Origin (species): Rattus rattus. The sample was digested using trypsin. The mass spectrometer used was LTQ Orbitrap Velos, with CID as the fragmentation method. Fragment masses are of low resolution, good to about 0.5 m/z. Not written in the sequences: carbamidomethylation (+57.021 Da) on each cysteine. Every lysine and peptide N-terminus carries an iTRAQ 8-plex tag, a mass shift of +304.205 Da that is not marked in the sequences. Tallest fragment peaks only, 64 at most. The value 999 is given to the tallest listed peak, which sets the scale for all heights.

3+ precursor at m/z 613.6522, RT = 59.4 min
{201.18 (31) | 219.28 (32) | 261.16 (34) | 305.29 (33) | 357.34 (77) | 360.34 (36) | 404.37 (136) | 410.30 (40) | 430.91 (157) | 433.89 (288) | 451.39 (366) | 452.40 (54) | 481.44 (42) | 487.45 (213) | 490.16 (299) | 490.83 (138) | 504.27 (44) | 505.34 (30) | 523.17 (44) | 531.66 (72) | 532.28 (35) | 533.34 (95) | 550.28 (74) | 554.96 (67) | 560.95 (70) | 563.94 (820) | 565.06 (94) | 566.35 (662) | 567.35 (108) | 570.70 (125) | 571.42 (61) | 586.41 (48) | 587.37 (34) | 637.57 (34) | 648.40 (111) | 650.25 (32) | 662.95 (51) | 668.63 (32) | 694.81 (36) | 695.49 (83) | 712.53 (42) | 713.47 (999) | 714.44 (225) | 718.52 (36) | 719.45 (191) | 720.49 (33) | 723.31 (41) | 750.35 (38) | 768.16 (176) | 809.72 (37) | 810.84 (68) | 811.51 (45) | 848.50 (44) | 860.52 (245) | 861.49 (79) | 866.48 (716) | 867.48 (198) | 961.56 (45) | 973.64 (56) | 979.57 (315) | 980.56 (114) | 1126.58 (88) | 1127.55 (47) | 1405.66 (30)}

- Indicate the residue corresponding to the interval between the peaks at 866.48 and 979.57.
  The gap is 113.09, which matches leucine or isoleucine (L/I), residue mass 113.08.

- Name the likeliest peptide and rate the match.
  VEDAM(+15.99)LM(+15.99)FDK
ID confidence: 0.99

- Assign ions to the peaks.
  357.34 = y3^2 | 404.37 = b1 | 430.91 = y4^2 | 433.89 = b5^2 | 451.39 = y1 | 452.40 = y1 isotope | 481.44 = b6-18^2 | 487.45 = y5^2 | 490.16 = b6^2 | 533.34 = b2 | 554.96 = b7-18^2 | 560.95 = y6^2 | 563.94 = b7^2 | 566.35 = y2 | 567.35 = y2 isotope | 637.57 = b8^2 | 648.40 = b3 | 694.81 = b9^2 | 695.49 = y3-18 | 713.47 = y3 | 714.44 = y3 isotope | 718.52 = y9^2 | 719.45 = b4 | 720.49 = b4 isotope | 848.50 = b5-18 | 860.52 = y4 | 861.49 = y4 isotope | 866.48 = b5 | 867.48 = b5 isotope | 961.56 = b6-18 | 973.64 = y5 | 979.57 = b6 | 980.56 = b6 isotope | 1126.58 = b7 | 1127.55 = b7 isotope

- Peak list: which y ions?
  y1, y2, y3, y4, y5, y6 and y9.

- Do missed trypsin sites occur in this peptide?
  None were missed.